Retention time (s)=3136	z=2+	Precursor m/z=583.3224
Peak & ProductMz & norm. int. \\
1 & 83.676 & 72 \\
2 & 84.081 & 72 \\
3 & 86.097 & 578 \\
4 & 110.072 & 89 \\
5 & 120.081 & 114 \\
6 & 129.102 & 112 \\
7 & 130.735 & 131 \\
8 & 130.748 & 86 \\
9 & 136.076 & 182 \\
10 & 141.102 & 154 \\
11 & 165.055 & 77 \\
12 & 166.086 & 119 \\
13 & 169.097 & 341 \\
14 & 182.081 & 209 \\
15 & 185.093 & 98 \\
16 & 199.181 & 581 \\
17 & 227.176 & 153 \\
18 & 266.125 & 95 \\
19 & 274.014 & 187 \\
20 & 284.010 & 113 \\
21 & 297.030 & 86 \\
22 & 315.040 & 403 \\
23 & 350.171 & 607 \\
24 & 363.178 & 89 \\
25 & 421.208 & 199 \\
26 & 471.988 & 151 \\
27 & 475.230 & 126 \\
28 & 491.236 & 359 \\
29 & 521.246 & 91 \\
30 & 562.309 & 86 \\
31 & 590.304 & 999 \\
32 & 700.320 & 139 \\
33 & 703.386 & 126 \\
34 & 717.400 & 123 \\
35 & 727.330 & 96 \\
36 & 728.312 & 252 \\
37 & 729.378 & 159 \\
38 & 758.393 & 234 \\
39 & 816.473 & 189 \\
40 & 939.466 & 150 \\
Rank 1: LLPQHQVPAY (0.90)
Molecular formula: C55H84N14O14; Precursor mass error: +0.9 ppm; Source protein: Transcription factor JunD (JUND, P17535); Position in protein: 338-347; Taxon: Homo sapiens; Residues whose order the peaks leave open: P3-Q6, P8-A9
Peak annotations:
y(1): 182.081
y(3): 350.171
y(8): 939.466
b(2): 227.176
b(6): 717.400
b(7): 816.473
a(2): 199.181
internal-PQH: 363.178
internal-PQHQ: 491.236
internal-PQHQV: 590.304
immonium L/I: 86.097
immonium H: 110.072
immonium Y: 136.076

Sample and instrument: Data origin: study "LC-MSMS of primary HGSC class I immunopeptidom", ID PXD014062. Source organism: Homo sapiens. The sample: material: ovarian tumor tissue; clinical group: high-grade serous ovarian carcinoma; extract: MHC class I immunoprecipitated peptides (W6/32). No protease step here; the peptides were measured undigested. Tandem mass spectra were obtained on Q Exactive HF.